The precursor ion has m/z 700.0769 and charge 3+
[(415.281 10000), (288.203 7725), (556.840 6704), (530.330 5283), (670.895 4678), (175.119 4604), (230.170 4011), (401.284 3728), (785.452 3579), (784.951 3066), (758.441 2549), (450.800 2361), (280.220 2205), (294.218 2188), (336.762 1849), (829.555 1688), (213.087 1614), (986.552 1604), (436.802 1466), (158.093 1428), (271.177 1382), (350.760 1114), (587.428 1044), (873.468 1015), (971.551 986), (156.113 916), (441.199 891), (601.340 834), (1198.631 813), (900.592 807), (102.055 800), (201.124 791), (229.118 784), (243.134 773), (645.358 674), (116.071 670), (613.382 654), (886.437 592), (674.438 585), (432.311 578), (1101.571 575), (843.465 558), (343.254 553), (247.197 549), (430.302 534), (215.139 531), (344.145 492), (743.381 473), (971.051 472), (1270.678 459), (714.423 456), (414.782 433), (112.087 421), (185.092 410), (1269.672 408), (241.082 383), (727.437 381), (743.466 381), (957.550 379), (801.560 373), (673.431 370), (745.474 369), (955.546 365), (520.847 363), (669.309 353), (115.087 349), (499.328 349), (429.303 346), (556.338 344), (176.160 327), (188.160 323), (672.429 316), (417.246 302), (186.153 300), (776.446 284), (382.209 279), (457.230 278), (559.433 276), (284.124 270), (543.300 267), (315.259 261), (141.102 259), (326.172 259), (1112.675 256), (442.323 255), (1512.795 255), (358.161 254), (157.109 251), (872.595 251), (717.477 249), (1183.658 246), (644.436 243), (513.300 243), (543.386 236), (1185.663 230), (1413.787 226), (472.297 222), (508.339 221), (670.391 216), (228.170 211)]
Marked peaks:
102.055: imm(E)
112.087: imm(R-NH3)
157.109: y1-H2O
158.093: y1-NH3
175.119: y1
185.092: PD-CO internal
201.124: DI-CO internal
213.087: PD internal
215.139: LE-CO internal
229.118: DI internal
230.170: tag ion
243.134: LE internal
271.177: y2-NH3
284.124: APD internal
288.203: y2
294.218: b1++
326.172: PDI internal
344.145: DID internal
350.760: b2++
358.161: DLE internal
415.281: b3++
417.246: y3
441.199: PDID internal
450.800: b4++
457.230: DIDL internal
499.328: b5++
513.300: y4-NH3
530.330: y4
556.840: b6++
559.433: a1
587.428: b1
613.382: b7++
645.358: y5
669.309: PDIDLD internal
670.895: b8++
727.437: b9++
758.441: y6
784.951: b10++
785.452: b10++ 13C
801.560: a3
829.555: b3
872.595: a4
873.468: y7
900.592: b4
986.552: y8
1101.571: y9
1112.675: b6
1198.631: y10
1269.672: y11
1270.678: y11 13C
Peptide candidates:
* [+229.1629]-K[+229.1629]LEAPDIDLDLELR - near certain
Calculated monoisotopic mass: 2097.2087 Da
Mass error: +0.1 ppm
Explained intensity: 75%
Cleavages seen: 13 of 13
Termini: one end was not made by the enzyme
Order taken from the database: none

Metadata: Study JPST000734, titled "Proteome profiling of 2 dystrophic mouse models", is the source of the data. The sample originates from Mus musculus. The sample: strain: C57BL/6 background; material: tibialis anterior muscle; health: mixed: healthy and Duchenne muscular dystrophy models; multiplexed genotypes: wild type, mdx, mdx52 (3 mice each); fraction: IEF fraction 27. The protein sample was treated with trypsin for digestion. The measurements used Q Exactive as the mass spectrometer and HCD for fragmentation.